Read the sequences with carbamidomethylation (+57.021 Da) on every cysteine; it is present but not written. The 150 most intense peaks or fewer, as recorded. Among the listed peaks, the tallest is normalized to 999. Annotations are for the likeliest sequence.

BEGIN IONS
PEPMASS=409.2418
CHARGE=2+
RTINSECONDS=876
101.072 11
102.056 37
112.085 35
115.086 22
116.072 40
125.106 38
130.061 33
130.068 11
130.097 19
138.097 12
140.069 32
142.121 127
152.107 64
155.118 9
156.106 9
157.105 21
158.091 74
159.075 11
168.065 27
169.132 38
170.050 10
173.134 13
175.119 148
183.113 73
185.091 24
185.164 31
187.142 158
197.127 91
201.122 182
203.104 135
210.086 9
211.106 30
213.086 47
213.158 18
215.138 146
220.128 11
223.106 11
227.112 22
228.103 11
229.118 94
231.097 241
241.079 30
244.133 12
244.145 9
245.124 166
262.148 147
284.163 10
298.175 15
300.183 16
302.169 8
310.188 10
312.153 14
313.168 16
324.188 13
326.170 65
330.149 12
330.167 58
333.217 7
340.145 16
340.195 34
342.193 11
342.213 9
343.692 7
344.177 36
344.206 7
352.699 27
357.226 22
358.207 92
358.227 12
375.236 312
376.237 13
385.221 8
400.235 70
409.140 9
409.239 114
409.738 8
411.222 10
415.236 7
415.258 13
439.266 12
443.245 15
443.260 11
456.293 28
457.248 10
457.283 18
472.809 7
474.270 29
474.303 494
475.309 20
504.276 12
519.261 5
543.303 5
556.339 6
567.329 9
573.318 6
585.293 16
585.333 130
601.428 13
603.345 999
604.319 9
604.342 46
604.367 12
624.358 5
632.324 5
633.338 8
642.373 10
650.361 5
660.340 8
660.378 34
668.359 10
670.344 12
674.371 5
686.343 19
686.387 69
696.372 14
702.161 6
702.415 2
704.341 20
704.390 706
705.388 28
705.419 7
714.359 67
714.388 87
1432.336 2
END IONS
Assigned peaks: 175.119: y1 +R; 262.148: y2 +S; 375.236: y3 +L; 474.303: y4 +V; 603.345: y5 +E; 704.390: y6 +T; 352.699: y6++; 215.138: b2 +LT; 344.177: b3 +E; 443.245: b4 +V; 556.339: b5 +L; 158.091: y1-NH3; 245.124: y2-NH3; 357.226: y3-H2O; 358.207: y3-NH3; 456.293: y4-H2O; 457.283: y4-NH3; 585.333: y5-H2O; 686.387: y6-H2O; 343.692: y6-H2O++; 197.127: b2-H2O; 326.170: b3-H2O; 187.142: a2; 400.235: precursor-H2O++; 409.239: precursor++; 183.113: internal-LS-H2O; 185.164: internal-VL-CO; 201.122: internal-LS; 203.104: internal-TE-CO; 211.106: internal-EV-H2O; 213.086: internal-TE-H2O; 213.158: internal-VL; 229.118: internal-EV; 231.097: internal-TE; 312.153: internal-TEV-H2O; 330.167: internal-TEV; 102.056: E immonium; 112.085: R-NH3 immonium; 358.227: y3-H2O M+1; 376.237: y3 M+1; 409.738: precursor++ M+1; 475.309: y4 M+1; 604.342: y5 M+1; 705.388: y6 M+1
Best match: LTEVLSR
How sure: 0.99
Alternatives: none in contention
Mods: none; Share of listed intensity explained: 79%; Backbone bonds with an ion: 6 of 6; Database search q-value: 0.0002; Order not shown by the fragments: none

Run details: The sample: organism: Mycobacterium bovis BCG; medium: Sauton medium; extract: SDS-PAGE gel band, in-gel trypsin digest. The sample was digested using trypsin. Acquisition instrument: TripleTOF 5600.